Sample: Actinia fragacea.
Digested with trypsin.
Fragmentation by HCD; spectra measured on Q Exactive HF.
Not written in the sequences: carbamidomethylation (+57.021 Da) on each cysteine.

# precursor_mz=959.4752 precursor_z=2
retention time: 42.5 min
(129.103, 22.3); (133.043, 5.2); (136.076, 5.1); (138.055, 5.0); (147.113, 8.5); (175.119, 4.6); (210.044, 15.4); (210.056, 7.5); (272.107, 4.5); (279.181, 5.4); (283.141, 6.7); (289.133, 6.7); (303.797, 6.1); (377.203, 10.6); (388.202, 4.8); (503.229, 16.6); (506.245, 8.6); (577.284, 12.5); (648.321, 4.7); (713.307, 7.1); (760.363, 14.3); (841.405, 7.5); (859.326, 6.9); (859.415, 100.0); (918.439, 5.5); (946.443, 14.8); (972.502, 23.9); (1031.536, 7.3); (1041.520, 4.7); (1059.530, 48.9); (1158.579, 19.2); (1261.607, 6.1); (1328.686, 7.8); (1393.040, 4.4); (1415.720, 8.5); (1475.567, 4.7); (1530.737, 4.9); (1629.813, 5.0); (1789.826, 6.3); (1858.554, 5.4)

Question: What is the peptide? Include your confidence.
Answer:
  KCVDSGLWIPNAAETEK - 99%

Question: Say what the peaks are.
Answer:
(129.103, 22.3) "y1-H2O"; (133.043, 5.2) "Imm-C(cam)"; (136.076, 5.1) "?"; (138.055, 5.0) "?"; (147.113, 8.5) "y1"; (175.119, 4.6) "?"; (210.044, 15.4) "?"; (210.056, 7.5) "?"; (272.107, 4.5) "b2-NH3"; (279.181, 5.4) "?"; (283.141, 6.7) "internal PNA"; (289.133, 6.7) "b2"; (303.797, 6.1) "?"; (377.203, 10.6) "y3"; (388.202, 4.8) "b3"; (503.229, 16.6) "b4"; (506.245, 8.6) "y4"; (577.284, 12.5) "y5"; (648.321, 4.7) "y6"; (713.307, 7.1) "?"; (760.363, 14.3) "b7"; (841.405, 7.5) "y8-H2O"; (859.326, 6.9) "?"; (859.415, 100.0) "y8"; (918.439, 5.5) "?"; (946.443, 14.8) "b8"; (972.502, 23.9) "y9"; (1031.536, 7.3) "a9"; (1041.520, 4.7) "b9-H2O"; (1059.530, 48.9) "b9"; (1158.579, 19.2) "y10"; (1261.607, 6.1) "?"; (1328.686, 7.8) "y12"; (1393.040, 4.4) "?"; (1415.720, 8.5) "y13"; (1475.567, 4.7) "?"; (1530.737, 4.9) "y14"; (1629.813, 5.0) "y15"; (1789.826, 6.3) "?"; (1858.554, 5.4) "?"